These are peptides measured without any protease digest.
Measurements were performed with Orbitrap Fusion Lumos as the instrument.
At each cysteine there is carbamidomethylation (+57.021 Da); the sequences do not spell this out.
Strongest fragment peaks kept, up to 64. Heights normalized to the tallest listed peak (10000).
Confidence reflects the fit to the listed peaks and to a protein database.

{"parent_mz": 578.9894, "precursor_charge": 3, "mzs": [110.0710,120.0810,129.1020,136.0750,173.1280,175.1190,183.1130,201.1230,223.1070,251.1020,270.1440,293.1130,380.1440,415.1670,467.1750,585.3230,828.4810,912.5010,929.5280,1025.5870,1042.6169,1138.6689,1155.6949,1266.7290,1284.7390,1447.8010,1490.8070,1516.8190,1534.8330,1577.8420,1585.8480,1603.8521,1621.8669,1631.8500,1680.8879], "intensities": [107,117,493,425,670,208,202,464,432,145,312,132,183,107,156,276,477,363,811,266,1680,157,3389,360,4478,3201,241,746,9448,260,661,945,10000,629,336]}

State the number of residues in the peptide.
Length: 14 residues.

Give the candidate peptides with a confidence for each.
LSSYEIITPWRLTR
P(correct): 99%

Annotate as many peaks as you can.
* 175.1190 = y1
* 828.4810 = y6
* 929.5280 = y7
* 1042.6169 = y8
* 1155.6949 = y9
* 1284.7390 = y10
* 1447.8010 = y11
* 1534.8330 = y12
* 1621.8669 = y13
* 201.1230 = b2
* 912.5010 = y7-NH3
* 1025.5870 = y8-NH3
* 1138.6689 = y9-NH3
* 1266.7290 = y10-H2O
* 1516.8190 = y12-H2O
* 1603.8521 = y13-H2O
* 183.1130 = b2-H2O
* 270.1440 = b3-H2O
* 173.1280 = a2
* 223.1070 = internal-SY-CO
* 251.1020 = internal-SY
* 293.1130 = internal-YE
* 380.1440 = internal-SYE
* 467.1750 = internal-SSYE
* 136.0750 = immonium Y